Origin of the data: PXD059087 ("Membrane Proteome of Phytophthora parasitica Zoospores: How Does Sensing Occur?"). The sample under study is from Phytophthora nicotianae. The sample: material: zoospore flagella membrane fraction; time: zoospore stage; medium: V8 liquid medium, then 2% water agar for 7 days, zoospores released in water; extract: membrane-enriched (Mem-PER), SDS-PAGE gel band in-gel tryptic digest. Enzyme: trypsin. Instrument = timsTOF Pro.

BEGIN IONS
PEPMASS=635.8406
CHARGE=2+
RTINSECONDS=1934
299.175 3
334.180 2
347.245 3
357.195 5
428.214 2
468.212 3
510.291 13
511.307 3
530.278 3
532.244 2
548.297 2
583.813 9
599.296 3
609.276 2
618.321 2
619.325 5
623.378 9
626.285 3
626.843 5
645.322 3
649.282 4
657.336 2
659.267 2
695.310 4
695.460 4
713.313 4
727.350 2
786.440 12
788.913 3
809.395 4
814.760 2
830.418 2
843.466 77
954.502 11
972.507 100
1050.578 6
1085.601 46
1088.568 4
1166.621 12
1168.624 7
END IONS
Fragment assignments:
299.175 b3
334.180 GYL internal
428.214 b4
468.212 b5-NH3
510.291 y4
623.378 y5
626.843 precursor-H2O 2+
786.440 y6
843.466 y7
954.502 y8-H2O
972.507 y8
1085.601 y9
Candidate sequences:
#1 NALEGYLYSLK [99%]
Mods: none | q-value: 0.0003 | Neutral mass: 1269.667 Da | Residues whose order the peaks leave open: N1-A2, Y8-K11